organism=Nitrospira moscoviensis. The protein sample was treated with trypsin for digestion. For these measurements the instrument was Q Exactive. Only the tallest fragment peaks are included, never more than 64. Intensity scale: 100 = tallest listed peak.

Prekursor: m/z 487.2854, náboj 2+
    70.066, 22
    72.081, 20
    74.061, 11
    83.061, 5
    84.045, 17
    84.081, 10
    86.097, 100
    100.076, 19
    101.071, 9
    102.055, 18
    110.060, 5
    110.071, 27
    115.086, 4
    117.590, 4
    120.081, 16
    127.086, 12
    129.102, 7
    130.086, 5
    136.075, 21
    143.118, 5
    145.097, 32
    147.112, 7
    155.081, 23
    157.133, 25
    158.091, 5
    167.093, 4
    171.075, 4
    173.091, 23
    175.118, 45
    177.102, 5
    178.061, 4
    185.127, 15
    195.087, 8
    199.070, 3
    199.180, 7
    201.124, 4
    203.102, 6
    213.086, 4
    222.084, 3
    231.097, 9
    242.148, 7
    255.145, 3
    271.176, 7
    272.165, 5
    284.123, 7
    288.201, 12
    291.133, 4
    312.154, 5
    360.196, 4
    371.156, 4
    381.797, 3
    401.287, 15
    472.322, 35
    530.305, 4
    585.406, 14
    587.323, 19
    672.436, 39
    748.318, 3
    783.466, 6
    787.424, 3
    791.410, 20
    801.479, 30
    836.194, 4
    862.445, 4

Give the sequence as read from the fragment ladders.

A precursor at m/z 487.2854 with charge 2+ means a neutral mass of 972.556 Da.

y ions read from the C-terminal end; the starting point is water plus a proton (19.018):
y1 175.118: +156.100 = R
y2 288.201: +113.083 = L/I
y3 401.287: +113.086 = L/I
y4 472.322: +71.035 = A
y5 585.406: +113.084 = L/I
y6 672.436: +87.030 = S
y7 801.479: +129.043 = E
From the final y ion to the full peptide (MH+): 172.08 = maybe A + T; order not shown

These steps get as far as <gap 172.08>ESLALLR, leaving the gaps open. Mass does not tell L from I, so L stands for either.

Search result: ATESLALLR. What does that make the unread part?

AT weighs 172.085, for the gap of 172.08.
Whole peptide: calculated 972.560 Da, measured 972.556.

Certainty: firm, 99%
Annotation: y1 (175.118), y2 (288.201), y3 (401.287), y4 (472.322), y5 (585.406), y6 (672.436), y7 (801.479), b2 (173.091), y1-NH3 (158.091), y2-NH3 (271.176), y7-H2O (783.466), b2-H2O (155.081), b3-H2O (284.123), b4-H2O (371.156), a2 (145.097), internal LA-CO (157.133), internal LA (185.127), internal SL (201.124), internal TE-CO (203.102), internal TE-H2O (213.086), internal TE (231.097), imm(T) (74.061), imm(E-H2O) (84.045), imm(L/I) (86.097), imm(E) (102.055)